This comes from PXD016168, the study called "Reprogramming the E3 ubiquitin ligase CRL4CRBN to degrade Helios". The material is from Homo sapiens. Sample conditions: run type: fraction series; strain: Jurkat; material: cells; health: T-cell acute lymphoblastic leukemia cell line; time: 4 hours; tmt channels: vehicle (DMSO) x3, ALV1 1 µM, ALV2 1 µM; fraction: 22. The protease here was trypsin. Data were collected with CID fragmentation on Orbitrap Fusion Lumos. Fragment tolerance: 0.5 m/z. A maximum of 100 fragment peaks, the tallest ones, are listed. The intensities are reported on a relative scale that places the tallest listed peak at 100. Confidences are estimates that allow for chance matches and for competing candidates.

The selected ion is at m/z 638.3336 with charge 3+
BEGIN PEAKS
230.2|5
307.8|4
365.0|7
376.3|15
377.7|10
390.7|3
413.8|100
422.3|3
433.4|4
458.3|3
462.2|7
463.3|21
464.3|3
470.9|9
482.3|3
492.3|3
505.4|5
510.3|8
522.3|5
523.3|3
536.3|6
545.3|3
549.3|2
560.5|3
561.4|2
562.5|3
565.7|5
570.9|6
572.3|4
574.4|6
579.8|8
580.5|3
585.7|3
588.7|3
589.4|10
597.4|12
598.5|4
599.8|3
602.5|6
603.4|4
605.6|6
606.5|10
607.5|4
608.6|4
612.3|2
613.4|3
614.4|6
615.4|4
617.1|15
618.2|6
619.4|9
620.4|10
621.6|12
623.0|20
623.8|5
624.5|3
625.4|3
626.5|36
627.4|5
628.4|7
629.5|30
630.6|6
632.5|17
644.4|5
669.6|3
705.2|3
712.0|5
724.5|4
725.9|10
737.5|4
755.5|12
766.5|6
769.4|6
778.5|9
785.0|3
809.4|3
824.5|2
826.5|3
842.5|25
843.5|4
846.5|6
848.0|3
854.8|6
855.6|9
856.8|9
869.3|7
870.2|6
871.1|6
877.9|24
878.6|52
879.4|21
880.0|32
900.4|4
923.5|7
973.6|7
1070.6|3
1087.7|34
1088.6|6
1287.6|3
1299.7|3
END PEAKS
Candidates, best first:
1) (tmt)-S(fo)IRPDNMSEYSK(tmt): 90%
Calculated mass: 1911.9766 Da
Error: +1.2 ppm
Matched intensity: 41%
Backbone bonds with an ion: 10 of 11
Ions assigned: 376.3 is y1 | 413.8 is b5^2 | 458.3 is b2 | 463.3 is y2 | 464.3 is y2+i | 470.9 is b6^2 | 579.8 is b8^2 | 597.4 is b3-NH3 | 598.5 is b3-NH3+i | 614.4 is b3 | 626.5 is y3 | 627.4 is y3+i | 632.5 is precursor-H2O^3 | 644.4 is b9^2 | 725.9 is b10^2 | 755.5 is y4 | 769.4 is b11^2 | 785.0 is y11^2 | 824.5 is y5-H2O | 826.5 is b5 | 842.5 is y5 | 843.5 is y5+i | 973.6 is y6 | 1087.7 is y7 | 1088.6 is y7+i | 1287.6 is b9 | 1299.7 is y9